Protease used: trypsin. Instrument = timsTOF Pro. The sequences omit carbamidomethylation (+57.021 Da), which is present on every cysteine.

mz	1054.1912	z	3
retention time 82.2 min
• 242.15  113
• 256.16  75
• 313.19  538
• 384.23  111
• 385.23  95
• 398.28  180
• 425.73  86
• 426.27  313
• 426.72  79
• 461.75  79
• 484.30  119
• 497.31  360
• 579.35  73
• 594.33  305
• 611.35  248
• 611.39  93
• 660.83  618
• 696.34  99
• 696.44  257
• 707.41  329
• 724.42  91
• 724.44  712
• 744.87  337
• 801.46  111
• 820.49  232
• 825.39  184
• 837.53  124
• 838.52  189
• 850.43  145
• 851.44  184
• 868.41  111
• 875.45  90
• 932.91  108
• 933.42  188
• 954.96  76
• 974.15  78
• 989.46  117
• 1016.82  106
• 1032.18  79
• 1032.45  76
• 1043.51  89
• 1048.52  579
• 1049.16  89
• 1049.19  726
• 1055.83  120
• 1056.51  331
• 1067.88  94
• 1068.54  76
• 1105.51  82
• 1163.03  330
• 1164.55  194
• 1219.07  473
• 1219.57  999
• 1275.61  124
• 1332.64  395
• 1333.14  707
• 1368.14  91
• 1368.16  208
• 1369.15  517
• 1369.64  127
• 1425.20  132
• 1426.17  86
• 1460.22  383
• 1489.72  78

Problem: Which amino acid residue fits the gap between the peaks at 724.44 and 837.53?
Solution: The two peaks differ by 113.09; this matches leucine or isoleucine (L/I), residue mass 113.08.

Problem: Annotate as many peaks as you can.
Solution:
| m/z | ion |
|---|---|
| 850.43 | y7 |
| 660.83 | y12²⁺ |
| 696.34 | y13²⁺ +A |
| 744.87 | y14²⁺ +P |
| 868.41 | y16²⁺ +SC |
| 932.91 | y17²⁺ +E |
| 989.46 | y18²⁺ +I |
| 1105.51 | y20²⁺ +TM |
| 1219.07 | y22²⁺ +IN |
| 1275.61 | y23²⁺ +I |
| 1332.64 | y24²⁺ +N |
| 1368.16 | y25²⁺ +A |
| 1460.22 | y27²⁺ +AL |
| 242.15 | b2 +LQ |
| 313.19 | b3 +A |
| 426.27 | b4 +L |
| 497.31 | b5 +A |
| 611.35 | b6 +N |
| 724.44 | b7 +I |
| 837.53 | b8 +I |
| 594.33 | b6-NH3 |
| 707.41 | b7-NH3 |
| 820.49 | b8-NH3 |
| 398.28 | a4 |
| 696.44 | a7 |
| 1048.52 | p-NH3³⁺ |
| 256.16 | internal ALA |
| 933.42 | y17²⁺+i |
| 1219.57 | y22²⁺+i |
| 1333.14 | y24²⁺+i |

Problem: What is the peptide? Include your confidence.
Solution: LQALANIINTMIESCPAPNTSAPQQGQHR - 0.99